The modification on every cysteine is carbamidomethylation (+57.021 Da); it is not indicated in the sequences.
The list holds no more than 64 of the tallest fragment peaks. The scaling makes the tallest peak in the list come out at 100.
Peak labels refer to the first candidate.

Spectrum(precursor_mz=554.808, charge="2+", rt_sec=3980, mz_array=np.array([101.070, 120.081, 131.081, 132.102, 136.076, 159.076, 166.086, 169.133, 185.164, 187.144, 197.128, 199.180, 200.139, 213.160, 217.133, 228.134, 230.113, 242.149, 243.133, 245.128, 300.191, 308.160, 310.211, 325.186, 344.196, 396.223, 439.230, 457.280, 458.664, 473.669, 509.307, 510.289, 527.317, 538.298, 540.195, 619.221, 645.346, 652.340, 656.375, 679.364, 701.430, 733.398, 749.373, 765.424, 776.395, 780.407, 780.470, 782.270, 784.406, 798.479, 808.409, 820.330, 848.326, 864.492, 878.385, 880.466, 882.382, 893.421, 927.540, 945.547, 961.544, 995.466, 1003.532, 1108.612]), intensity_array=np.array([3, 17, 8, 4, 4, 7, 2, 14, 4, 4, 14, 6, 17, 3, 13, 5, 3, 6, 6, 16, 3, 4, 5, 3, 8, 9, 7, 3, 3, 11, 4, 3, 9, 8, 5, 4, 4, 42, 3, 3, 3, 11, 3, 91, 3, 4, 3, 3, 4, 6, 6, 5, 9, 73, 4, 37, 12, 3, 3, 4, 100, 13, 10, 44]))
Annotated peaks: 439.230 [y3 +TRY] | 538.298 [y4 +V] | 652.340 [y5 +N] | 765.424 [y6 +L] | 864.492 [y7 +V] | 961.544 [y8 +P] | 245.128 [b2 +FP] | 344.196 [b3 +V] | 457.280 [b4 +L] | 927.540 [b8] | 217.133 [a2] | 1108.612 [parent] | 169.133 [internal PV-CO] | 185.164 [internal VL-CO] | 197.128 [internal PV] | 213.160 [internal VL] | 310.211 [internal PVL] | 120.081 [imm F] | 136.076 [imm Y]
Interpretation: FPVLNVTRY
Assignment confidence: fairly high
Modified residues: none; Elemental formula: C53H81N13O13; Intensity explained: 63%; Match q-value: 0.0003; From protein: Zinc finger MYND domain-containing protein 19 (ZMYND19, Q96E35); Neutral mass: 1107.601 Da
Likely also present: NLFNRYPAL, 2+, precursor 554.30. Ions: 132.102 [y1] | 228.134 [b2] | 300.191 [y3] | 645.346 [b5] | 733.398 [y6] | 808.409 [b6] | 880.466 [y7]

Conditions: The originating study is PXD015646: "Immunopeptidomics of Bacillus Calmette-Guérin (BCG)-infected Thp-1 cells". Note that the peptides were measured with no protease digestion. Spectra were acquired on Orbitrap Fusion Lumos.